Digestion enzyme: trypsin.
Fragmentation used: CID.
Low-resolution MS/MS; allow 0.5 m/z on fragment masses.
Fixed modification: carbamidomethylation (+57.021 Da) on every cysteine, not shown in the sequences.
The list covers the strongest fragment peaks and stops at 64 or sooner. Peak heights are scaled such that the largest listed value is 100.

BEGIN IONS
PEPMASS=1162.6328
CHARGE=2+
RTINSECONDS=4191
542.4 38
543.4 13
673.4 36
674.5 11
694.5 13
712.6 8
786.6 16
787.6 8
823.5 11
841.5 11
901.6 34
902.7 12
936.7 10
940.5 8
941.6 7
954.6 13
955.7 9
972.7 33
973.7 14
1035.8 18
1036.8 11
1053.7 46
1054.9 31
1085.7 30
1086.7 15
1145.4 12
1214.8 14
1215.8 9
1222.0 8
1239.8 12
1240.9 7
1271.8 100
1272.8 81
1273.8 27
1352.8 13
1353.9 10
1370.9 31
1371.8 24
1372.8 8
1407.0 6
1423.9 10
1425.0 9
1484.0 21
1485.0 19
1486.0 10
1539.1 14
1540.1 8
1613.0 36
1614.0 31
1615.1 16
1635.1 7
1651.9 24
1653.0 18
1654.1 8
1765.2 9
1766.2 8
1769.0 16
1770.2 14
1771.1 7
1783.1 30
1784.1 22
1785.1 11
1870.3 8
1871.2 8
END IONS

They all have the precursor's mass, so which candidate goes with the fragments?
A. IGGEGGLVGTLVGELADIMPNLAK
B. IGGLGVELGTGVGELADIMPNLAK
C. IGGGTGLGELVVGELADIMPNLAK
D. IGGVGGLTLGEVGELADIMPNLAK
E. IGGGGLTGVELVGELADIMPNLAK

Choice E, IGGGGLTGVELVGELADIMPNLAK.

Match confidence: firm
Ion assignments: y5 = 542.4 | y5 iso1 = 543.4 | y6 = 673.4 | y6 iso1 = 674.5 | b9-H2O = 694.5 | b9 = 712.6 | y7 = 786.6 | y7 iso1 = 787.6 | b10-H2O = 823.5 | b10 = 841.5 | y8 = 901.6 | y8 iso1 = 902.7 | b11-H2O = 936.7 | b11 = 954.6 | b11 iso1 = 955.7 | y9 = 972.7 | y9 iso1 = 973.7 | b12-H2O = 1035.8 | b12-H2O iso1 = 1036.8 | b12 = 1053.7 | b12 iso1 = 1054.9 | y10 = 1085.7 | y10 iso1 = 1086.7 | y11 = 1214.8 | y11 iso1 = 1215.8 | b14-H2O = 1222.0 | b14 = 1239.8 | b14 iso1 = 1240.9 | y12 = 1271.8 | y12 iso1 = 1272.8 | b15 = 1352.8 | b15 iso1 = 1353.9 | y13 = 1370.9 | y13 iso1 = 1371.8 | b16-NH3 = 1407.0 | b16 = 1423.9 | b16 iso1 = 1425.0 | y14 = 1484.0 | y14 iso1 = 1485.0 | b17 = 1539.1 | b17 iso1 = 1540.1 | y15 = 1613.0 | y15 iso1 = 1614.0 | b18-NH3 = 1635.1 | b18 = 1651.9 | b18 iso1 = 1653.0 | y17 = 1769.0 | y17 iso1 = 1770.2 | b19 = 1783.1 | b19 iso1 = 1784.1 | y18 = 1870.3 | y18 iso1 = 1871.2